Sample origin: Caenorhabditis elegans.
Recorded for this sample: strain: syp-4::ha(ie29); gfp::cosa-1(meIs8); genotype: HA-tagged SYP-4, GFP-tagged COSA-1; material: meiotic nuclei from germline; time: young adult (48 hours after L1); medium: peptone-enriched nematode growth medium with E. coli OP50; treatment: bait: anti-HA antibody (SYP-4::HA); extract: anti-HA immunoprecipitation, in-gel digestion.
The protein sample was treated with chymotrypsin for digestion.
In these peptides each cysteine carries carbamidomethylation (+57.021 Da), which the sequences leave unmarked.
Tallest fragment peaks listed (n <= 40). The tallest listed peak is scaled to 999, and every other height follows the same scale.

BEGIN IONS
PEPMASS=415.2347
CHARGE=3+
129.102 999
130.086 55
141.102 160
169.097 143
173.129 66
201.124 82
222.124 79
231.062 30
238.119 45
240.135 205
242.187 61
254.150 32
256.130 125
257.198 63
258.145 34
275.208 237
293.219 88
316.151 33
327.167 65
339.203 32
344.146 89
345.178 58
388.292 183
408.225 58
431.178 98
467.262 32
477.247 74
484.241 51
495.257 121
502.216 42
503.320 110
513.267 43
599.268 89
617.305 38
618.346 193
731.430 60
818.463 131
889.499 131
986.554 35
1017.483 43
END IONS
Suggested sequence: EKPASLDDIKK
Match confidence: confident, 99%
Also possible: n/a
Intensity explained: 83%
Measured neutral mass: 1242.682 Da
Peptide ends: one end was not made by the enzyme
Order not shown by the fragments: E1-K2
Explained peaks:
y2	275.208
y3	388.292
y4	503.320
y5	618.346
y6	731.430
y7	818.463
y8	889.499
y9	986.554
b2	258.145
b5	513.267
y1-H2O	129.102
y1-NH3	130.086
y2-H2O	257.198
b2-H2O	240.135
b3-H2O^2	169.097
b4-H2O	408.225
b5-H2O	495.257
internal SL-CO	173.129
internal SL	201.124
internal DD	231.062
internal PAS-H2O	238.119
internal IK	242.187
internal PAS	256.130
internal SLD	316.151
internal LDD	344.146
internal SLDD	431.178
internal PASLD	484.241
internal PASLDD	599.268